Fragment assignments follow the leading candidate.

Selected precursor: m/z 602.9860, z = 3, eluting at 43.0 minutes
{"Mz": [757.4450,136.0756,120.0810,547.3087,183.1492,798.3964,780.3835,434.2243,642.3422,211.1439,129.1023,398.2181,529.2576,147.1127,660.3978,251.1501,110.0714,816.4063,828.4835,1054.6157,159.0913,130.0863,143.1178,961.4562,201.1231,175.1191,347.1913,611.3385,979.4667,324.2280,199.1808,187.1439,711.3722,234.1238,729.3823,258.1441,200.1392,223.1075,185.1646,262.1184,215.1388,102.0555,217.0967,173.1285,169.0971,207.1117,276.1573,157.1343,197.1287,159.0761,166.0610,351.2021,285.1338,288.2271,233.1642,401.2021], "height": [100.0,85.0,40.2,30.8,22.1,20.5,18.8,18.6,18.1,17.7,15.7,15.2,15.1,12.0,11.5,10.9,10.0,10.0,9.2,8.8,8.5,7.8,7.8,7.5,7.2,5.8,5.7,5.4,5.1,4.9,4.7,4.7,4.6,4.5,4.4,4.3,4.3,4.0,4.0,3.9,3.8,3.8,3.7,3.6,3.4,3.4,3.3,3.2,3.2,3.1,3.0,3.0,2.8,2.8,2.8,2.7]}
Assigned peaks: nothing assigned
Top candidate: not identified
Measured neutral mass: 1805.936 Da

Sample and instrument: The sample originates from Medicago x varia. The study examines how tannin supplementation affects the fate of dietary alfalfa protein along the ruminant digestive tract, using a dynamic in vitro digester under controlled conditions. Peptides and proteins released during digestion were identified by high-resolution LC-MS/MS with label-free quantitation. Peptides were produced with trypsin as the protease.